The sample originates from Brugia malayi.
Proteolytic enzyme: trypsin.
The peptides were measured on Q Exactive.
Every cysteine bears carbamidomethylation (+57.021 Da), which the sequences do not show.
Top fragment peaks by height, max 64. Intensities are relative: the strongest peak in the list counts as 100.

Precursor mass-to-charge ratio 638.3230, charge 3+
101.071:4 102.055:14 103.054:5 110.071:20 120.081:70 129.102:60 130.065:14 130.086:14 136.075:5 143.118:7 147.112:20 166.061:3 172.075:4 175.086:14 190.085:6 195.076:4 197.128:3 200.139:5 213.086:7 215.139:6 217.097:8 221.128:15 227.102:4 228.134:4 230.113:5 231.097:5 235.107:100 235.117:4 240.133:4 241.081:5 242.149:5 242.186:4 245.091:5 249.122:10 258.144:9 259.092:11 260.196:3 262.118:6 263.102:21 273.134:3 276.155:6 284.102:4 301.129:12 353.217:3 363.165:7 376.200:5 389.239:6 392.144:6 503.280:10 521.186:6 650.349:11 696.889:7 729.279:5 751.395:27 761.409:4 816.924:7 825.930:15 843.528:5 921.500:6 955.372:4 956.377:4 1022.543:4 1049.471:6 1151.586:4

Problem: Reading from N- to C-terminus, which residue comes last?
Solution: Lysine, K.

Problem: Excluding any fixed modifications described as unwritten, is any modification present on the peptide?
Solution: None.

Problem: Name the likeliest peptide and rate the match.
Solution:
- DFEELKETGITFNLEK - 0.99

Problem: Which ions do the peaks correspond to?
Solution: imm(E) 102.055, imm(F) 120.081, y1-18 129.102, y1-17 130.086, y1 147.112, IT-18 internal 197.128, NL-28 internal 200.139, ET-18 internal 213.086, IT internal 215.139, TF-28 internal 221.128, NL internal 228.134, ET internal 231.097, a2 235.107, EE-18 internal 241.081, LK internal 242.186, b2-18 245.091, TF internal 249.122, y2-18 258.144, EE internal 259.092, FN internal 262.118, b2 263.102, y2 276.155, TFN internal 363.165, y6(2+) 376.200, y3 389.239, b3 392.144, y4 503.280, b4 521.186, y5 650.349, y12(2+) 696.889, y6 751.395, y13(2+) 761.409, y14-18(2+) 816.924, y14(2+) 825.930, y8 921.500, y9 1022.543, b9 1049.471, y10 1151.586

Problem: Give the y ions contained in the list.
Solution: y1, y2, y3, y4, y5, y6, y8, y9, y10, y12, y13 and y14.

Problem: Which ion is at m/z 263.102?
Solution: For m/z 263.102, the assignment is b2: the first 2 residues (DF), charge 1+.